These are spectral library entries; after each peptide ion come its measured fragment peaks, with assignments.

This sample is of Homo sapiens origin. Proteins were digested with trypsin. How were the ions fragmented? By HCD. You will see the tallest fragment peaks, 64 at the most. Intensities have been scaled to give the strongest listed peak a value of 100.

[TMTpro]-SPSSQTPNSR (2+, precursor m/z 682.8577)
157.097 / 4
158.092 / 7 y_1-NH3
167.081 / 7
175.119 / 19 y_1
184.107 / 4
185.092 / 6
212.103 / 15
227.837 / 6
227.845 / 10
230.170 / 9
254.113 / 7
262.151 / 4 y_2
289.150 / 4
299.134 / 7 internal PNS
305.214 / 7 whole tag
316.161 / 4
317.145 / 5 internal SQT
342.140 / 4
359.167 / 11 y_3-NH3
364.251 / 7 a_1
372.186 / 5
382.171 / 5
392.245 / 39 b_1
400.182 / 7 internal PSSQ
439.192 / 6
456.219 / 27 y_4-NH3
473.245 / 21 y_4
483.218 / 8
501.228 / 7 internal PSSQT
574.292 / 9 y_5
576.330 / 5 b_3
660.844 / 10
663.363 / 5 b_4
667.850 / 4
673.851 / 17 p-H2O^2
674.344 / 5 p-NH3^2
789.382 / 5 y_7
791.420 / 14 b_5
848.442 / 4
864.473 / 5 a_6
876.416 / 4 y_8
892.466 / 22 b_6
955.455 / 4 y_9-H2O
956.440 / 7 y_9-NH3
973.466 / 61 y_9
1060.497 / 12
1132.530 / 5
1135.541 / 12
1159.543 / 4
1160.542 / 4
1165.562 / 5
1185.553 / 5
1186.547 / 9
1190.562 / 8
1191.569 / 9
1192.567 / 10
1202.573 / 22
1203.570 / 70
1204.570 / 71
1207.580 / 50
1208.583 / 62
1209.587 / 100
1232.562 / 4
1236.578 / 5
Confidence in the match: 99%

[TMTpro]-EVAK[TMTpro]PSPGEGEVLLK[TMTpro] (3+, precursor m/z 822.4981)
120.080 / 16
136.075 / 11
155.081 / 17 internal PG
167.081 / 9
169.097 / 13
175.119 / 20
227.844 / 26
230.170 / 61
232.176 / 11
233.180 / 28
284.124 / 12 internal PGE
305.213 / 58 whole tag
323.224 / 32
384.150 / 15
388.287 / 34
406.260 / 9 a_1
419.257 / 26
434.256 / 57 b_1
451.319 / 100 y_1
470.186 / 13 internal PGEGE
490.330 / 9
518.324 / 19
518.834 / 57 b_4^2
533.323 / 40 b_2
538.350 / 18
549.318 / 50
564.403 / 49 y_2
596.880 / 9
604.361 / 37 b_3
610.877 / 38 b_6^2
619.374 / 14
621.388 / 12
676.319 / 11
677.486 / 48 y_3
685.418 / 15
687.408 / 19
752.436 / 20 b_9^2
776.555 / 22 y_4
780.946 / 9 b_10^2
790.098 / 9
790.436 / 16
816.493 / 12 p-H2O^3
832.488 / 12
845.466 / 30 b_11^2
875.528 / 14
876.526 / 18
880.541 / 13
881.545 / 16
882.545 / 16
895.001 / 33 b_12^2
951.543 / 25 b_13^2
952.045 / 33 b_13^2+i
962.618 / 25 y_6
967.083 / 12 y_13^2
1000.578 / 16
1008.084 / 11 b_14^2
1036.663 / 28 b_4
1097.627 / 50
1152.677 / 46
1153.175 / 82
1220.746 / 9 b_6
1245.733 / 35 y_9
1429.819 / 56 y_11
2155.222 / 12
Confidence in the match: 99%

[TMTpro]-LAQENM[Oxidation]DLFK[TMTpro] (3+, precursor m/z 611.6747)
120.080 / 23 imm. F
136.075 / 4
181.060 / 8
198.087 / 4
199.071 / 6
217.064 / 5
226.082 / 5 internal EN-H2O
227.843 / 10
230.170 / 10
233.180 / 5
241.081 / 5
244.092 / 5 internal EN
245.058 / 4
262.085 / 4 internal NM[Oxidation]
263.069 / 11 internal M[Oxidation]D
279.061 / 4
305.213 / 20 whole tag
323.223 / 4
360.085 / 4
361.113 / 5
377.112 / 12 internal NM[Oxidation]D
388.286 / 7
390.302 / 12 a_1
397.705 / 4
407.118 / 4
418.297 / 56 b_1
420.240 / 5
425.129 / 3
430.742 / 4
450.315 / 4
451.318 / 78 y_1
461.338 / 4 a_2
471.117 / 5
472.261 / 8
480.740 / 4
488.329 / 4
489.334 / 64 b_2
495.254 / 5
504.260 / 8
506.360 / 9
519.308 / 6
521.261 / 7
529.775 / 4
538.350 / 5
553.258 / 5
563.805 / 4
572.319 / 4
589.399 / 6 a_3
597.384 / 6
598.386 / 100 y_2
616.390 / 3
617.392 / 59 b_3
647.367 / 10
711.469 / 17 y_3
718.439 / 8 a_4
729.407 / 4 b_4-NH3
746.434 / 42 b_4
763.460 / 4
794.401 / 4
826.496 / 17 y_4
843.447 / 4 b_5-NH3
860.477 / 20 b_5
1058.536 / 6 b_7-CH4SO
1122.536 / 10 b_7
Confidence in the match: 99%